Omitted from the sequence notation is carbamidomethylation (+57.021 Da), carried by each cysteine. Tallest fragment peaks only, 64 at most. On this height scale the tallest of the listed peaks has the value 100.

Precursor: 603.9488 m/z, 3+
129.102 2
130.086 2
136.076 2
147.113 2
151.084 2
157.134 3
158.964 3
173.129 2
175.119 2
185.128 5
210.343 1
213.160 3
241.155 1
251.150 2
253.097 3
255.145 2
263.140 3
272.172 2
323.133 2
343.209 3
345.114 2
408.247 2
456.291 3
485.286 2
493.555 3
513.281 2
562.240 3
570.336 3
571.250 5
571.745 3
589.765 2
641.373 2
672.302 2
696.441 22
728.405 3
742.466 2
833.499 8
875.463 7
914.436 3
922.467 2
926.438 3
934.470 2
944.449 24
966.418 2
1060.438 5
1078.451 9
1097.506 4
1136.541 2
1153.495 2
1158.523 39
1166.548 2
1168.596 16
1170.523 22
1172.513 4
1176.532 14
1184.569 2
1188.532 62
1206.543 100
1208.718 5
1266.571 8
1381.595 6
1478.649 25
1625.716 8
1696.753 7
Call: IAFPDTEGNDSANIAPR, carrying a sodium ion in place of a proton (+21.982 Da) at an undetermined site (probable)
From protein: Uncharacterized protein (NCAV_1579, A0A2K5AT13) | Organism: Candidatus Nitrosocaldus | Neutral mass: 1808.825 Da
Ions assigned: 175.119 is y1; 272.172 is y2; 343.209 is y3; 456.291 is y4; 570.336 is y5; 641.373 is y6; 728.405 is y7; 1266.571 is y12; 1381.595 is y13; 1478.649 is y14; 493.555 is y14 3+; 1625.716 is y15; 1696.753 is y16; 185.128 is b2; 255.145 is y2-NH3; 157.134 is a2

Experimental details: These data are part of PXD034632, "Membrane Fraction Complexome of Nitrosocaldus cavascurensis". The specimen is from Candidatus Nitrosocaldus cavascurensis. The sample: material: cell membrane fraction; medium: freshwater medium with 1 mM ammonium chloride and 1 mM pyruvate; setting: bioreactor batch culture at 68 °C, pH 7.0; extract: n-dodecyl-beta-D-maltoside solubilized membrane proteins, blue-native PAGE gel bands. Cleaved with trypsin. Spectrometer: Q Exactive HF. Where isotope peaks gave a fragment's charge, it was converted to its singly charged m/z.